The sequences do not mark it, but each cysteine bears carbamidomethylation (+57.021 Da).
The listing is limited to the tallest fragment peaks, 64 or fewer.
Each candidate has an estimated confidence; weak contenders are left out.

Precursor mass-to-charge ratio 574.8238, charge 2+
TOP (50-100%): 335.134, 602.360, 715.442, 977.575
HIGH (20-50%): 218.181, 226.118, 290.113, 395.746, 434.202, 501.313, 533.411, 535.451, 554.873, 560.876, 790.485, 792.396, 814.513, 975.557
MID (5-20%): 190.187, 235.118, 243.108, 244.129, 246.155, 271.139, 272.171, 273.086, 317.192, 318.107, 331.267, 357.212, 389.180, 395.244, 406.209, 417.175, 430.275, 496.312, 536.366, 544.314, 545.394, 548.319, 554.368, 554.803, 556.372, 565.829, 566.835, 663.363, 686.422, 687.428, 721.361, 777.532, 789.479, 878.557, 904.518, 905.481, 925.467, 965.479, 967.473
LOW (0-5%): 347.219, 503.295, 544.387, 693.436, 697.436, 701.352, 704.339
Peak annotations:
mz,ion
246.155,y2
317.192,y3
430.275,y4
501.313,y5
602.360,y6
715.442,y7
814.513,y8
977.575,y9
335.134,b2
434.202,b3
697.436,y7-H2O
318.107,b2-NH3
417.175,b3-NH3
406.209,a3
357.212,int(TALA)
Best match: (+43.01)-QYVLTALAAR [secure, 99%]
PTMs: carbamylation on the N-terminus; Chemical formula: C51H85N15O15; Calculated mass: 1147.6350 Da; Error: -1.7 ppm; Explained intensity: 41%; Backbone bonds with an ion: 8 of 9; Species: Homo sapiens; Observed mass: 1147.633 Da; Order taken from the database: A9-R10

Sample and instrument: organism=Homo sapiens. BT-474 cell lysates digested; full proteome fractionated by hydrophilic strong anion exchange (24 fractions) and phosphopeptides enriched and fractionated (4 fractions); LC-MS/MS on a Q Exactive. Sample conditions: strain: BT-474; material: cultured breast cancer cells; extract: full proteome, hydrophilic strong anion exchange fractionation; fraction: 2. Enzyme used for proteolysis: trypsin. Ion dissociation was performed by HCD.